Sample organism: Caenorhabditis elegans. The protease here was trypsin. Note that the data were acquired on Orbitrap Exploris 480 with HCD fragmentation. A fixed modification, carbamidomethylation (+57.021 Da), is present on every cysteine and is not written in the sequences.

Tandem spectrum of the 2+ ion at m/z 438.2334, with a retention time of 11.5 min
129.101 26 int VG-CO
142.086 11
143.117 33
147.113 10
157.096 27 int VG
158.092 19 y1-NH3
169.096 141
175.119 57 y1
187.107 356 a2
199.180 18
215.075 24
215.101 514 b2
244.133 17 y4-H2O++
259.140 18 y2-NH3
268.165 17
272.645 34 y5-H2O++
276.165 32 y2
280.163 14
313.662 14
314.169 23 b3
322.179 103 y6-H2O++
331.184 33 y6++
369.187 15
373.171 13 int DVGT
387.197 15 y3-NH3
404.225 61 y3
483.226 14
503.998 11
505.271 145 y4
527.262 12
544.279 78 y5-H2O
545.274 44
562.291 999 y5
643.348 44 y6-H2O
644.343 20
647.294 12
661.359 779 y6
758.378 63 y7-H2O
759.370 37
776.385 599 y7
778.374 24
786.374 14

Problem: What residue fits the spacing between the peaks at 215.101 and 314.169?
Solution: Delta = 99.068; match: valine (V) (residue mass 99.068).

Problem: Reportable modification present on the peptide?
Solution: Negative.

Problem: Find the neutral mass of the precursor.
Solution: Subtract 1.00728 from the m/z and multiply the result by 2: 874.452 Da.

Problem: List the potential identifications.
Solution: VDVGTQTR (very high, 99%)

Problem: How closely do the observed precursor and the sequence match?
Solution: The m/z calculates to 438.2327, so the error is +1.6 ppm.

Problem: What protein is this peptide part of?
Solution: Translocon-associated protein subunit beta (trap-2, Q22169), residues 16 to 23.